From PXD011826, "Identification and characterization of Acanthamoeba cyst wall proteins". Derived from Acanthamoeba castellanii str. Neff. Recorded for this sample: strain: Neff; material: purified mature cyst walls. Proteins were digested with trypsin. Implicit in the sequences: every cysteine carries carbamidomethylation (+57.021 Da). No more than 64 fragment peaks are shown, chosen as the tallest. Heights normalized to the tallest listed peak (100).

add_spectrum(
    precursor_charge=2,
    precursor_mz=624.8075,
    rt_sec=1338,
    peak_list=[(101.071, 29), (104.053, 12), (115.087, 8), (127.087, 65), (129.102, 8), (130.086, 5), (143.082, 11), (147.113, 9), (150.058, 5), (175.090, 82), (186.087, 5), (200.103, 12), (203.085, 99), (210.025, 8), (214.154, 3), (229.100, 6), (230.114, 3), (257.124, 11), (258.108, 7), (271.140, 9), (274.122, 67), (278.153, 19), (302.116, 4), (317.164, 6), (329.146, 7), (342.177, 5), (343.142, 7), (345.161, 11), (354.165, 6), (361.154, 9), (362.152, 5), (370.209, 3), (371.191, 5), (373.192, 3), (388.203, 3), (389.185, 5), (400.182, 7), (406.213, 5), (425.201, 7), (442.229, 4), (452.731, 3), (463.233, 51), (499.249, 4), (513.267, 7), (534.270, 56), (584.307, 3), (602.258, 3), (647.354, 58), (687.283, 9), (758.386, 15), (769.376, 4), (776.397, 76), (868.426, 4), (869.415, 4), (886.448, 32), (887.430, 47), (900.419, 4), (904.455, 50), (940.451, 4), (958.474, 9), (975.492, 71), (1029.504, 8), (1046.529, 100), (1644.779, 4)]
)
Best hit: AMAAQELAGQMK
Confidence in the match: 0.99
Modified residues: none
Chemical formula: C51H89N15O17S2
Intensity explained: 85%
Bond coverage: 10 of 11
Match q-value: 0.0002
Order not fixed by the main ion series: A1-M2
Assignments: 147.11 y1, 278.15 y2, 406.21 y3, 463.23 y4, 534.27 y5, 647.35 y6, 776.40 y7, 904.46 y8, 452.73 y8²⁺, 975.49 y9, 1046.53 y10, 203.09 b2, 274.12 b3, 345.16 b4, 602.26 b6, 129.10 y1-H2O, 130.09 y1-NH3, 388.20 y3-H2O, 389.19 y3-NH3, 758.39 y7-H2O, 886.45 y8-H2O, 887.43 y8-NH3, 958.47 y9-NH3, 1029.50 y10-NH3, 175.09 a2, 317.16 a4, 115.09 internal AA-CO, 143.08 internal AA, 186.09 internal GQ, 200.10 internal AQ, 230.11 internal QE-CO, 257.12 internal AGQ, 258.11 internal QE, 271.14 internal AAQ, 329.15 internal AQE, 370.21 internal LAGQ, 371.19 internal QEL, 400.18 internal AAQE, 442.23 internal AQEL, 101.07 immonium Q, 104.05 immonium M